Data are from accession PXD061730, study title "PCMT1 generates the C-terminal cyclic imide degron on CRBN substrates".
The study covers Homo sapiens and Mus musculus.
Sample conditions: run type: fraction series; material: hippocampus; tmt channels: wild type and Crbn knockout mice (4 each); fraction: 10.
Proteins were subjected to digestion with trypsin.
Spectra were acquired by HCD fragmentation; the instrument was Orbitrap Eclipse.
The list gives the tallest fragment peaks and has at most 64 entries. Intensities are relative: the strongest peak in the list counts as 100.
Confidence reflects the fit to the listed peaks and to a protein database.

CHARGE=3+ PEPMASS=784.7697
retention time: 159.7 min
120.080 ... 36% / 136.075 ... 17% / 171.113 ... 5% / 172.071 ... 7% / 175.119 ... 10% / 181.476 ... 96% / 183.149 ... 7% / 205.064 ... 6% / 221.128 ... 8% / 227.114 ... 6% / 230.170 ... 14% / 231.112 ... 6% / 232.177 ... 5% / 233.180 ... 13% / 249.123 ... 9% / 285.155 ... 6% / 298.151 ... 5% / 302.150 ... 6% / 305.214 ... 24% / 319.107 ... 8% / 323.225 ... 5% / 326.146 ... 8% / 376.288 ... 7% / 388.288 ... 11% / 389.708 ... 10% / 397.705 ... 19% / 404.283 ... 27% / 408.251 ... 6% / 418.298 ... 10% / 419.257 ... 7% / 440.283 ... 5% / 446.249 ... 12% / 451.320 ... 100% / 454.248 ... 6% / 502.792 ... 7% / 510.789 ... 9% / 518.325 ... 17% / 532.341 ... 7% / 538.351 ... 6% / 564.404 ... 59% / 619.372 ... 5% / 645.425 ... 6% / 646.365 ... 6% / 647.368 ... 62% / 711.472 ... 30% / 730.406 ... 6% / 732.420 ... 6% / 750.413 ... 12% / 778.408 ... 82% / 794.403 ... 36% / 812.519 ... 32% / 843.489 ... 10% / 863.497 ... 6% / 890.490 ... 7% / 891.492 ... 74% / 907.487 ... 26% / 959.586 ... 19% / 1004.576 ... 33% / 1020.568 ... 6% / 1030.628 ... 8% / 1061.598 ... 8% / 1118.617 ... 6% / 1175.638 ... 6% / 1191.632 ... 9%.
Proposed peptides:
  (+304.21)-VNEMIIGGGM(+15.99)AFTFLK(+304.21) - 0.99
Precursor mass error: -0.2 ppm
Explained intensity: 63%
Bonds covered: 15 of 15
Observed mass: 2351.287 Da
Stretches of unproven order: none
Interpreted peaks:
immonium F	120.080
internal IG	171.113
internal GGG	172.071
internal GM(+15.99)	205.064
internal FT-CO	221.128
internal FT-H2O	231.112
internal FT	249.123
internal IGGG	285.155
whole tag	305.214
internal GGGM(+15.99)	319.107
a1	376.288
b1	404.283
y1	451.320
b2	518.325
y2	564.404
a3	619.372
b3	647.368
y3	711.472
a4	750.413
b4	778.408
y4	812.519
a5	863.497
b5	891.492
y5	959.586
b6	1004.576
y6	1030.628
b7	1061.598
b8	1118.617
b9	1175.638